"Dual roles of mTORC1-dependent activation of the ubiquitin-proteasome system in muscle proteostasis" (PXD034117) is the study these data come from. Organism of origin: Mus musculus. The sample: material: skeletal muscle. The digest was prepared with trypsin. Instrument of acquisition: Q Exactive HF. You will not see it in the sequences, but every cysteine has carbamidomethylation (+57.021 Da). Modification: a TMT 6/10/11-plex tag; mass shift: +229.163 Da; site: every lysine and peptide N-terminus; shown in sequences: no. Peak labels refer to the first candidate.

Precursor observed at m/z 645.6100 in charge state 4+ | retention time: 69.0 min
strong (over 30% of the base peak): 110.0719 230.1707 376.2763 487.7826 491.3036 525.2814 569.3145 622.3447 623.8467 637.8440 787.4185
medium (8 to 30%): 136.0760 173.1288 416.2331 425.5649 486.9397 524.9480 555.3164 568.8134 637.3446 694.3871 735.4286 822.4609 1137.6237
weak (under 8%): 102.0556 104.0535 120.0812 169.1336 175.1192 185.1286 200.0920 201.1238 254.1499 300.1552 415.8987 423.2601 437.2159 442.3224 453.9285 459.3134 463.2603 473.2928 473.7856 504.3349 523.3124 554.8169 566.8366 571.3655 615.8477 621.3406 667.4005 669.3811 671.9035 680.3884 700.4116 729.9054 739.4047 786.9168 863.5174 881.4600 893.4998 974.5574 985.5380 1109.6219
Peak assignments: 376.2763 [y1] | 491.3036 [y2] | 622.3447 [y3] | 735.4286 [y4] | 822.4609 [y5] | 893.4998 [y6] | 423.2601 [b3 2+] | 974.5574 [b4] | 487.7826 [b4 2+] | 1137.6237 [b5] | 569.3145 [b5 2+] | 637.8440 [b6 2+] | 425.5649 [b6 3+] | 694.3871 [b7 2+] | 463.2603 [b7 3+] | 729.9054 [b8 2+] | 486.9397 [b8 3+] | 787.4185 [b9 2+] | 525.2814 [b9 3+] | 473.2928 [y2-H2O] | 1109.6219 [a5] | 173.1288 [internal SL-CO] | 185.1286 [internal LA] | 201.1238 [internal SL] | 300.1552 [internal LAD] | 437.2159 [internal HLAD] | 102.0556 [immonium E] | 104.0535 [immonium M] | 110.0719 [immonium H] | 136.0760 [immonium Y] | 230.1707 [cleaved tag]
Peptide: EKEEYHLADLASLMDK (confident, 99%)
Mods: only the fixed ones
Elemental formula: C106[13C]12H190N23[15N]3O35S
Theoretical neutral mass: 2578.3921 Da
Precursor error: +7.3 ppm
Explained intensity: 77%
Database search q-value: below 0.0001
Protein match: Small ribosomal subunit protein mS27 (Mrps27, Q8BK72)
Protein's organism: Mus musculus